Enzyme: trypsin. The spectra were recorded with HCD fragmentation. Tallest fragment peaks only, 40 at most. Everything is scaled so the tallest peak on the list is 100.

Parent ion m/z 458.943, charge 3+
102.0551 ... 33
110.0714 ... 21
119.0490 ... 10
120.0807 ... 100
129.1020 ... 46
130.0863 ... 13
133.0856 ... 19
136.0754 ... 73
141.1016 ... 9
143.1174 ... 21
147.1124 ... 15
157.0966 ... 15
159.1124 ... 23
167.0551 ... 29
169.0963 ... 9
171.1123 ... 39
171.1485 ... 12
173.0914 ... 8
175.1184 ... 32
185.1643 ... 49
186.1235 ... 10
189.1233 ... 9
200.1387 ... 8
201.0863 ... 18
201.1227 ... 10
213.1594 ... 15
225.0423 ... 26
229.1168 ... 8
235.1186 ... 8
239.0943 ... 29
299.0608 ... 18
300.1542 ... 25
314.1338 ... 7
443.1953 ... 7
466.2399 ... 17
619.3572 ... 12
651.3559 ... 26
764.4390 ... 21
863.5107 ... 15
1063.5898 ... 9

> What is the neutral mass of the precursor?
1373.807 Da, obtained as 3 × (m/z − 1.00728).

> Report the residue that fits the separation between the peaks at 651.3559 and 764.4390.
Observed difference: 113.0831. Matching residue: leucine or isoleucine (L/I). Residue mass: 113.0841.

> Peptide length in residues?
Length: 12 residues.

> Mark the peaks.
{"y1": 175.1184, "y4": 466.2399, "y5": 651.3559, "y6": 764.4390, "y7": 863.5107, "y9": 1063.5898, "b2": 213.1594, "a2": 185.1643, "internal-VAE": 300.1542, "immonium E": 102.0551, "immonium Y": 136.0754}

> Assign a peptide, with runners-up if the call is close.
IVVAEVIK[+57.0215]AYGR
Probability correct: 0.90

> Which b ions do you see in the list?
b2.